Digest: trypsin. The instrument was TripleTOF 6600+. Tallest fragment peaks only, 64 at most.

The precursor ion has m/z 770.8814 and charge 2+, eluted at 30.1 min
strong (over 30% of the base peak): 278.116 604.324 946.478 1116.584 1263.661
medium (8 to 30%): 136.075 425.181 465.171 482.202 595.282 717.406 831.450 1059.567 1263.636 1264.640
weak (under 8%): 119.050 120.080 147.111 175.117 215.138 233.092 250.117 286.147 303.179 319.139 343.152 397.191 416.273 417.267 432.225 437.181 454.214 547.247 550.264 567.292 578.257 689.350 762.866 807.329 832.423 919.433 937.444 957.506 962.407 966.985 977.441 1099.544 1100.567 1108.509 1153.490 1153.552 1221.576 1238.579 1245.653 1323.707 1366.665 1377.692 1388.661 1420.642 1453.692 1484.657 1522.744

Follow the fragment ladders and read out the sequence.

Precursor record: m/z 770.8814 | charge 2+ | neutral mass 1539.748 Da.

In the y series, reading runs from the C-terminus and begins at water plus a proton (19.018):
y1 175.117: +156.099 = R
y2 303.179: +128.062 = Q
y? 604.324: +301.145 = an unresolved gap
y? 717.406: +113.082 = L/I
y? 831.450: +114.044 = N
y? 946.478: +115.028 = D
y? 1059.567: +113.089 = L/I
y? 1116.584: +57.017 = G
y? 1263.661: +147.077 = F
y? 1377.692: +114.031 = N
Remaining mass between the last y ion and MH+: 163.06 = Y

Start at 1.007 (a proton) and follow the b series from the N-terminus:
b2 278.116: +277.109 = a gap that fits N + Y (order open)
b3 425.181: +147.065 = F
b4 482.202: +57.021 = G
b5 595.282: +113.080 = L/I
b? 937.444: +342.162 = a gap that fits R + W (order open)
b? 1238.579: +301.135 = an unresolved gap
What is left from the last b ion to MH+ less water: 284.17 = a gap that fits Q + R (order open)

These steps get as far as YNFGLDNL{301.135}QR, leaving the gaps open. Any L could be I.

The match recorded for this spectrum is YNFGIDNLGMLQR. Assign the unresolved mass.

- GML: calculated 301.146, observed 301.135
Calculated mass 1539.750 Da; observed 1539.748 Da.

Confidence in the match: near certain, 99%
Assigned peaks: 120.080 immonium F | 136.075 immonium Y | 175.117 y1 | 250.117 a2 | 278.116 b2 | 286.147 y2-NH3 | 303.179 y2 | 319.139 int NFG | 397.191 a3 | 425.181 b3 | 432.225 int NFGI | 465.171 b4-NH3 | 482.202 b4 | 567.292 a5 | 578.257 b5-NH3 | 595.282 b5 | 604.324 y5 | 689.350 y12^2 | 717.406 y6 | 807.329 b7-NH3 | 831.450 y7 | 919.433 b8-H2O | 937.444 b8 | 946.478 y8 | 977.441 b9-NH3 | 1059.567 y9 | 1099.544 y10-NH3 | 1116.584 y10 | 1221.576 b11-NH3 | 1238.579 b11 | 1245.653 y11-H2O | 1263.661 y11 | 1366.665 b12 | 1377.692 y12